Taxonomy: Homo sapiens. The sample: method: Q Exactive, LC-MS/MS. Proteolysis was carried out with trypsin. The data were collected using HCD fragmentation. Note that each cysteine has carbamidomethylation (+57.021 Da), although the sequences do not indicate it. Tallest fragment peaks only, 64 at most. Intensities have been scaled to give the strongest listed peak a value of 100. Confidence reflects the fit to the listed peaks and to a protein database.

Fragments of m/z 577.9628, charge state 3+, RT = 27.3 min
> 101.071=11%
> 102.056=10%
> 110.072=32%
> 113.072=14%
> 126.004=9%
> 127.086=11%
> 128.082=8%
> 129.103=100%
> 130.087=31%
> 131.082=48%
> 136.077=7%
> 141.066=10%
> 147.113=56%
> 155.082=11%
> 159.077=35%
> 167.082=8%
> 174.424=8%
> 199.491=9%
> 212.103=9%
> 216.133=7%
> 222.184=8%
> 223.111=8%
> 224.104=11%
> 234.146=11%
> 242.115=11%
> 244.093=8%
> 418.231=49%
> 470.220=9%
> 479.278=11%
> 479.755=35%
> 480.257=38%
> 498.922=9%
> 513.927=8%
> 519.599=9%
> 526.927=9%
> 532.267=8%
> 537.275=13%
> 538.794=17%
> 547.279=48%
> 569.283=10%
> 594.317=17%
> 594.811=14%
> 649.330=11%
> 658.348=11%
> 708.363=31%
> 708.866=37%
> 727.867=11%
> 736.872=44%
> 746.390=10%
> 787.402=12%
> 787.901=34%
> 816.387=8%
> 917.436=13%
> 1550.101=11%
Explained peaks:
* 101.071 = Q immonium
* 129.103 = y1-H2O
* 130.087 = y1-NH3
* 131.082 = a2
* 141.066 = b2-H2O
* 147.113 = y1
* 159.077 = b2
* 216.133 = y2-H2O
* 234.146 = y2
* 242.115 = b3-H2O
* 418.231 = y4
* 479.755 = y9++
* 480.257 = y9++ iso1
* 537.275 = y10++
* 649.330 = y12-NH3++
* 708.363 = y13++
* 708.866 = y13++ iso1
* 727.867 = y14-H2O++
* 736.872 = y14++
* 787.402 = y15++
Ranked matches:
1. GTTGTQLN[Deamidated]GRQAQPSSK (prob. 80%)
2. GTTGTQLNGRQAQ[Deamidated]PSSK (prob. 15%)
From protein: Protein LSM14 homolog B (LSM14B, Q9BX40)